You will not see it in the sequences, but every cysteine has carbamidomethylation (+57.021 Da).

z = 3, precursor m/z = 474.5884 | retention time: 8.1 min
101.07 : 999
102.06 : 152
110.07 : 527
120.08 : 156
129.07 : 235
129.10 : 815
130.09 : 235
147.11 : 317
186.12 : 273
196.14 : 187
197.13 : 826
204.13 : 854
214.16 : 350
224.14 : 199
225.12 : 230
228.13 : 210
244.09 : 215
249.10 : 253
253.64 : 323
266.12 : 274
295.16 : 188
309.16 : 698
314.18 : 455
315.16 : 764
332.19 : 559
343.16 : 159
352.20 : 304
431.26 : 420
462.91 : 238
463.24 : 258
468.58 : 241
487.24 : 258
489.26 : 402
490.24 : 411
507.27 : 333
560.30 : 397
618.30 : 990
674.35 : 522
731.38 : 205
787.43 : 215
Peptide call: QLQHQLNEVQGK
Posterior probability: 0.99
Close rivals: none in contention
Chemical formula: C60H100N20O20
Mass error: +0.8 ppm
Matched intensity: 83%
Protein match: Myosin heavy chain isoform L (Mhc, A0A1B1NJ80)
Order not shown by the fragments: Q1-H4
Fragment assignments:
mz,ion
101.07,a1+
618.30,b5-NH3+
204.13,y2+
129.10,y1-H2O+
315.16,y3-NH3+
309.16,b5-H2O++
332.19,y3+
110.07,Imm-H
674.35,y6+
314.18,y3-H2O+
431.26,y4+
490.24,b4-NH3+
489.26,b4-H2O+
560.30,y5+
214.16,a2+
507.27,b4+
147.11,y1+
352.20,b3-H2O+
266.12,internal QH
186.12,y2-H2O+
487.24,b8-H2O++
468.58,p-H2O+++
130.09,y1-NH3+
225.12,b2-NH3+
244.09,internal NE
787.43,y7+
228.13,internal LN
731.38,b6-NH3+
224.14,b2-H2O+
343.16,internal NEV
102.06,Imm-E

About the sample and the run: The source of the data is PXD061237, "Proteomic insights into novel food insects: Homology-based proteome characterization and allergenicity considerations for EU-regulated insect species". Sample conditions: material: dried whole insect powder. For digestion, trypsin was used. Instrument = Q Exactive HF.